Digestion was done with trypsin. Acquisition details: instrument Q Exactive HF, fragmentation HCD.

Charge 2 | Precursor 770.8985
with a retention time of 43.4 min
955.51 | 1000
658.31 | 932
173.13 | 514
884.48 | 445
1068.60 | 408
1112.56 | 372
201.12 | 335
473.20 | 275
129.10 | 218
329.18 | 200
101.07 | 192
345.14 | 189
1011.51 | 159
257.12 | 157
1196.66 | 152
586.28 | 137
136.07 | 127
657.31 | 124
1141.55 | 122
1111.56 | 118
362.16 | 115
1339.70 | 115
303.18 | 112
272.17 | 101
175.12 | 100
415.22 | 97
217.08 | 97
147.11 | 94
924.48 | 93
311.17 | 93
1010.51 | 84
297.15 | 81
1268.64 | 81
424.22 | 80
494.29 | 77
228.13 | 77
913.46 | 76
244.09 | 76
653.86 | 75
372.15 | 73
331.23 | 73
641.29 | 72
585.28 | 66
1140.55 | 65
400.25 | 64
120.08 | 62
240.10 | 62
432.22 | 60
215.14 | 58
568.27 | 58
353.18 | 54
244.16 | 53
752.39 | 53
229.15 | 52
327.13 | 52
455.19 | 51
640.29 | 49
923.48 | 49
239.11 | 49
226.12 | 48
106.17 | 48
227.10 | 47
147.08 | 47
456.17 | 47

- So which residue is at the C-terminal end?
  It is arginine (R).

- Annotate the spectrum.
  175.12 is y(1)+ +R; 303.18 is y(2)+ +Q; 432.22 is y(3)+ +E; 658.31 is y(5)+ +PE; 884.48 is y(7)+ +LL; 955.51 is y(8)+ +A; 1068.60 is y(9)+ +I; 1196.66 is y(10)+ +Q; 217.08 is b(2)+ +TD; 345.14 is b(3)+ +Q; 473.20 is b(4)+ +Q; 586.28 is b(5)+ +I; 657.31 is b(6)+ +A; 641.29 is y(5)-NH3+; 653.86 is y(11)-H2O++; 327.13 is b(3)-H2O+; 455.19 is b(4)-H2O+; 456.17 is b(4)-NH3+; 568.27 is b(5)-H2O+; 640.29 is b(6)-NH3+; 752.39 is b(7)-H2O+; 227.10 is internal PE; 244.09 is internal DQ; 257.12 is internal QQ; 372.15 is internal DQQ; 101.07 is Q immonium

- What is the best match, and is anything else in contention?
  1. TDQQIALLPEEQR | near certain, 99%

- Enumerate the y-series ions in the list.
  y1, y2, y3, y5, y7, y8, y9 and y10.

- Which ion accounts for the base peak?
  mz=955.51; ion=y(8)+; description=the last 8 residues (ALLPEEQR), charge 1+

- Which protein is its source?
  Cleavage stimulation factor subunit 2-like (LOC116286964, A0A6P8H9K7, Actinia tenebrosa), residues 487 to 499.

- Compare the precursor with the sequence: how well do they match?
  The calculated m/z is 770.9019, so the error is -4.4 ppm.